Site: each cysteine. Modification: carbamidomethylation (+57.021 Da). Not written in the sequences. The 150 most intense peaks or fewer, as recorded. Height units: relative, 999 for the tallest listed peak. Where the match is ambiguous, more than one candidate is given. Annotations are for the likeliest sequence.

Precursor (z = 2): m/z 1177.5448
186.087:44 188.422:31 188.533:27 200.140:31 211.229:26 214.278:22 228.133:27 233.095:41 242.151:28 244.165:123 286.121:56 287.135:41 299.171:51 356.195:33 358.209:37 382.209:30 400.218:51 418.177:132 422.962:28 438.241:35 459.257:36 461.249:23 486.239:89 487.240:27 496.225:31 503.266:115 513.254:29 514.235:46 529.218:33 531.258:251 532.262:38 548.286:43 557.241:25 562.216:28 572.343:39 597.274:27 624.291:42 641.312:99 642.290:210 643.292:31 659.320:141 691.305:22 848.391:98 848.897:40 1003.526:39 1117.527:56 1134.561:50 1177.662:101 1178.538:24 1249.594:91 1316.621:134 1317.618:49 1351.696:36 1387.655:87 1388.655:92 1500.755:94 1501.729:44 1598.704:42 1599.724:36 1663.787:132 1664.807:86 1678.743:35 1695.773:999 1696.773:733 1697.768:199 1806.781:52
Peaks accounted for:
m/z 244.165: y2+
m/z 358.209: y3+
m/z 459.257: y4+
m/z 572.343: y5+
m/z 1003.526: y9+
m/z 1134.561: y10+
m/z 1249.594: y11+
m/z 1695.773: y15+
m/z 848.391: y15++
m/z 233.095: b2+
m/z 418.177: b4+
m/z 531.258: b5+
m/z 659.320: b6+
m/z 1678.743: y15-NH3+
m/z 286.121: b3-H2O+
m/z 513.254: b5-H2O+
m/z 514.235: b5-NH3+
m/z 641.312: b6-H2O+
m/z 642.290: b6-NH3+
m/z 503.266: a5+
m/z 186.087: internal AN
m/z 200.140: internal NL-CO
m/z 228.133: internal NL
m/z 242.151: internal LQ
m/z 287.135: internal TAN
m/z 299.171: internal ANL
m/z 356.195: internal NLQ
m/z 400.218: internal TANL
m/z 562.216: internal PGEYD
m/z 532.262: b5+ iso1
m/z 643.292: b6-NH3+ iso1
m/z 848.897: y15++ iso1
m/z 1696.773: y15+ iso1
m/z 1697.768: y15+ iso2
Best hit: MTANLQPGEYDMTCGLLTNPK, probability 99%
Chemical formula: C99H160N26O34S3; Calculated monoisotopic mass: 2353.0752 Da; Precursor mass error: -0.1 ppm; Share of listed intensity explained: 71%; Protein match: Iron uptake system component EfeO (efeO, Q8XAS6); Protein positions: 90-110; Species: Escherichia coli; Residues whose order the peaks leave open: M1-T2, A3-N4, P7-Y10, T13-L16, P20-K21

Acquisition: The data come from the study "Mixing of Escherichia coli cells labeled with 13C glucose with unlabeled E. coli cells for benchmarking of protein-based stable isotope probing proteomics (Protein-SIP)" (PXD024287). The material is from Escherichia coli. Experimental condition: strain: K-12; material: cell pellet; medium: M9 minimal medium with glucose. Digestion was done with trypsin. MS2 spectra: HCD, acquired on Q Exactive Plus.